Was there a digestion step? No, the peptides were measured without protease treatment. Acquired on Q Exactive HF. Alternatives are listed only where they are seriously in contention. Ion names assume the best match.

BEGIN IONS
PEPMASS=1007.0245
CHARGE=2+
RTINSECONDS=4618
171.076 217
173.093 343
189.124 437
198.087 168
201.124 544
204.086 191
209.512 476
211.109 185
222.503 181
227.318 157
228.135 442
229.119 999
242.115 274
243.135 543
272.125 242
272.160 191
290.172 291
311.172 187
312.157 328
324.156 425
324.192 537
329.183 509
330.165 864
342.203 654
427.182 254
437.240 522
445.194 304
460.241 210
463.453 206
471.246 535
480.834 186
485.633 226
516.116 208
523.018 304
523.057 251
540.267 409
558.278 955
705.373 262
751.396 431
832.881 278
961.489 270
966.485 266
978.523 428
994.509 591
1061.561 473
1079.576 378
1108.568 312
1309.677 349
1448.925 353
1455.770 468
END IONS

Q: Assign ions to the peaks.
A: 189.124 -> y2, 290.172 -> y3, 705.373 -> y7, 1455.770 -> y14, 229.119 -> b2, 342.203 -> b3, 471.246 -> b4, 558.278 -> b5, 994.509 -> b9, 272.160 -> y3-H2O, 460.241 -> y5-H2O, 211.109 -> b2-H2O, 324.192 -> b3-H2O, 540.267 -> b5-H2O, 201.124 -> a2, 173.093 -> int. TA, 228.135 -> int. IN, 243.135 -> int. IE, 311.172 -> int. INT-H2O, 312.157 -> int. IES-H2O, 324.156 -> int. PPE, 329.183 -> int. INT, 330.165 -> int. IES, 437.240 -> int. PPEI

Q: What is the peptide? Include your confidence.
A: EVIESPPEINTVQVTSTAV
P(correct): 99%
Not ruled out: none

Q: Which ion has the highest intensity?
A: The peak at m/z 229.119 belongs to b2, i.e. the first 2 residues (EV), charge 1+.

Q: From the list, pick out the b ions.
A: b2, b3, b4, b5 and b9.

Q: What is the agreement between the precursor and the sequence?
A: The mass error is +1.5 ppm, as the calculated m/z is 1007.0230.